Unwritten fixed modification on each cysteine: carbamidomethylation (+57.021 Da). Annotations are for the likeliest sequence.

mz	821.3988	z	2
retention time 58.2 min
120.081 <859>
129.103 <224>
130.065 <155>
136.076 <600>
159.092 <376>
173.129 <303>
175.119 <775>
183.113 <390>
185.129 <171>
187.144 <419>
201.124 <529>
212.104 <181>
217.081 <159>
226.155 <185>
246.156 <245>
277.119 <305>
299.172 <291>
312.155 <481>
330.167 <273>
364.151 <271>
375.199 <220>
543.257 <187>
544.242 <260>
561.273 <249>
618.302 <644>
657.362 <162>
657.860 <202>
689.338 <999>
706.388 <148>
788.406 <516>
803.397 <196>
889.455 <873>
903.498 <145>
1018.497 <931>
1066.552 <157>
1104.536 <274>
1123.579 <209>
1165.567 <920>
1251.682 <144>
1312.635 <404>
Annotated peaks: 689.338 y6, 1018.497 y9, 1165.567 y10, 889.455 y8, 120.081 immonium F, 175.119 y1, 618.302 y5, 201.124 b2, 788.406 y7, 312.155 b3-H2O, 1312.635 y11, 183.113 b2-H2O, 159.092 immonium W, 277.119 int. EF, 173.129 a2, 330.167 b3, 364.151 int. SEF, 375.199 y3, 217.081 int. SE
ID: LSEFFETVAGWAER
How sure: firm
Lower-ranked matches: n/a
Modified residues: none
Formula: C76H108N18O23
Monoisotopic mass: 1640.7835 Da
Precursor error: -0.3 ppm
Share of listed intensity explained: 68%
Bond coverage: 10 of 13
Precursor neutral mass: 1640.783 Da
Residues whose order the peaks leave open: L1-S2, G10-W11, A12-E13

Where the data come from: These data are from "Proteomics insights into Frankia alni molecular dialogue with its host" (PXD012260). Organism(s): Frankia alni ACN14a. Recorded for this sample: strain: ACN14a. Enzyme: trypsin. Acquisition was done on Q Exactive.